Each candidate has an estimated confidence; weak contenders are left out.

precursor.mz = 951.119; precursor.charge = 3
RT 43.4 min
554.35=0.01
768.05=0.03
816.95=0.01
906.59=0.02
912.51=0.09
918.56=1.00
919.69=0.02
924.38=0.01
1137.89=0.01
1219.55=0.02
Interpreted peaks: 912.51 [b8-H2O or y15-H3PO4²⁺] | 918.56 [precursor-H3PO4³⁺] | 1219.55 [b11]
Sequence: (+229.16)-TGGPAYGPSSDVS(+79.97)TASETESEK(+229.16)R (very low, 20%); else (+229.16)-TGGPAYGPSSDVSTAS(+79.97)ETESEK(+229.16)R (very low, 20%); else (+229.16)-TGGPAYGPSSDVSTASETES(+79.97)EK(+229.16)R (very low, 10%); else (+229.16)-TGGPAYGPSSDVST(+79.97)ASETESEK(+229.16)R (very low, 5%)
The doubt is over which residue is modified.
Neutral mass: 2850.335 Da

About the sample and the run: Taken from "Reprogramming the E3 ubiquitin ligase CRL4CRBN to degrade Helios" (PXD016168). The analysed material came from Homo sapiens. Sample conditions: run type: fraction series; strain: Jurkat; material: cells; health: T-cell acute lymphoblastic leukemia cell line; time: 4 hours; tmt channels: vehicle (DMSO) x3, ALV1 1 µM, ALV2 1 µM; fraction: 14. The protease used was trypsin. Data were collected with CID fragmentation on Orbitrap Fusion Lumos. Fragment m/z values are accurate only to about 0.5.